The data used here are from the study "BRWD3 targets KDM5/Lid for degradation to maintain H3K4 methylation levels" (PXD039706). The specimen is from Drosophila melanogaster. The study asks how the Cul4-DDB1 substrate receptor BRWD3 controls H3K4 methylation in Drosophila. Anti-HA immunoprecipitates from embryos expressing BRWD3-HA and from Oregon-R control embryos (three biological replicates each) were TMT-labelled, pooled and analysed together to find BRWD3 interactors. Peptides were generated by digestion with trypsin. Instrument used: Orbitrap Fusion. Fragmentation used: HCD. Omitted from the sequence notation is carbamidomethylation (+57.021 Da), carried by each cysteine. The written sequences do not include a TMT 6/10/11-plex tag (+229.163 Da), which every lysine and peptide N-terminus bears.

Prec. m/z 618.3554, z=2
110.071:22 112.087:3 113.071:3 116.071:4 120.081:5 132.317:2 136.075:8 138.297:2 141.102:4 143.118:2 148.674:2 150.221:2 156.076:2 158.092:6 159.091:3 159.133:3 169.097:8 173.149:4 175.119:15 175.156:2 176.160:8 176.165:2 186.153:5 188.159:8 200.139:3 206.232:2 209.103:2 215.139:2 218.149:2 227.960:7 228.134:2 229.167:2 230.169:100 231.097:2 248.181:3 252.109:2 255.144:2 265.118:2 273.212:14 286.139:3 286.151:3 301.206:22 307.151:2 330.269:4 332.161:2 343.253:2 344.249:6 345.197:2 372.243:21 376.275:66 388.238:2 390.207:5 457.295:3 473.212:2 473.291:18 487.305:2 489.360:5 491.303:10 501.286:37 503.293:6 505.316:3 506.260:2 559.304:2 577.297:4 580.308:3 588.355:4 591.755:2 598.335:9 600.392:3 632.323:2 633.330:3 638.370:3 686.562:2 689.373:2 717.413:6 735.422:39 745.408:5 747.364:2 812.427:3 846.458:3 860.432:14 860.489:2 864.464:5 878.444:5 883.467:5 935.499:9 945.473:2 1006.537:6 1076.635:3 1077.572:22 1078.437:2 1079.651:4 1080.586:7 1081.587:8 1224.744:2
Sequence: AAEPFN(+0.98)K (near certain, 99%)
Mods: deamidation on N6 | Formula: C51[13C]8H92N10[15N]2O16 | Precursor error: -0.1 ppm | Protein: Large ribosomal subunit protein uL13 (RpL13A, Q9VNE9) | Position in protein: 190-196 | Organism: Drosophila melanogaster | Residues whose order the peaks leave open: none
Ion assignments: 120.081: imm. F, 230.169: tag ion, 273.212: a1, 301.206: b1, 344.249: a2, 372.243: b2, 376.275: y1, 473.291: a3, 491.303: y2, 501.286: b3, 598.335: b4, 638.370: y3, 717.413: y4-H2O, 735.422: y4, 745.408: b5, 846.458: y5-H2O, 860.432: b6, 864.464: y5, 935.499: y6